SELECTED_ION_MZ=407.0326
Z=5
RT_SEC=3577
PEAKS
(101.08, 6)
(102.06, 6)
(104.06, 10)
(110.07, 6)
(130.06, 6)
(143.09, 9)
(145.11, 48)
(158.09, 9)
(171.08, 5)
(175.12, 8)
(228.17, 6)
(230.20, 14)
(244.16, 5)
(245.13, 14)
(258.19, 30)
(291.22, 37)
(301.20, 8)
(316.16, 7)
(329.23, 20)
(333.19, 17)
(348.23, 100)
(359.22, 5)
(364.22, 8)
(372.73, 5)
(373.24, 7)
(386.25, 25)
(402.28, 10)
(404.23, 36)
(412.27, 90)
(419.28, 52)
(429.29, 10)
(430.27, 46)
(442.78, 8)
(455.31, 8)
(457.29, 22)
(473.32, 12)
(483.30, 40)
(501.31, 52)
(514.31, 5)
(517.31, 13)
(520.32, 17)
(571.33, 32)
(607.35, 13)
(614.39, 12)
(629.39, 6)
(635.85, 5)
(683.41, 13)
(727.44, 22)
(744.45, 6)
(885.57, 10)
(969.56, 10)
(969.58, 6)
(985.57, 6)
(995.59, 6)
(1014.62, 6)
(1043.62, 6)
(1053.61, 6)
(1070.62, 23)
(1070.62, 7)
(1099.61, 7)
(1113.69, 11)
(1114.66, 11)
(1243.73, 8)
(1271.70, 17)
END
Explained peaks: 104.06 (imm. M), 145.11 (intact tag), 158.09 (y1-NH3), 175.12 (y1), 245.13 (y2-NH3), 316.16 (y3-NH3), 333.19 (y3), 364.22 (b4-NH3++), 372.73 (b4++), 404.23 (y4), 412.27 (b5-H2O++), 517.31 (y5), 571.33 (b9++), 635.85 (b10++), 683.41 (b11-H2O++), 727.44 (b4-NH3), 744.45 (b4), 995.59 (b7-H2O), 1053.61 (b8-NH3), 1070.62 (b8)
Interpretation: (itraq4)-K(itraq4)GRNPATGAEIMIAASR - 0.99
Chemical formula: C80[13C]6H151N27[15N]2O25S
Monoisotopic mass: 2030.1299 Da
Mass error: -1.6 ppm
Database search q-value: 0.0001
Source protein: HU family DNA-binding protein (DN052_02410, A0A2W1K655)
Taxon: Acidithiobacillus ferrooxidans
Precursor neutral mass: 2030.127 Da
Order taken from the database: K1-N4, P5-G8, I11-M12, A15-S16

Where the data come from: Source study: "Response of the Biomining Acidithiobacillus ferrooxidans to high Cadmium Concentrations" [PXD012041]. The sample was prepared from Acidithiobacillus ferrooxidans ATCC 53993. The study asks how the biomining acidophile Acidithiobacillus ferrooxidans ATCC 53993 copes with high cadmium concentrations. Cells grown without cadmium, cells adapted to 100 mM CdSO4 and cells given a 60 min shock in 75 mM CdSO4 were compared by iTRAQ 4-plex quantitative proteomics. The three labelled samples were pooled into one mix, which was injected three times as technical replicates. Conditions of this sample: strain: ATCC 53993; material: cells; itraq mix: control (114), adapted to 100 mM CdSO4 (115), 60 min shock in 75 mM CdSO4 (116). Peptides were generated by digestion with trypsin. Instrument used: TripleTOF 5600.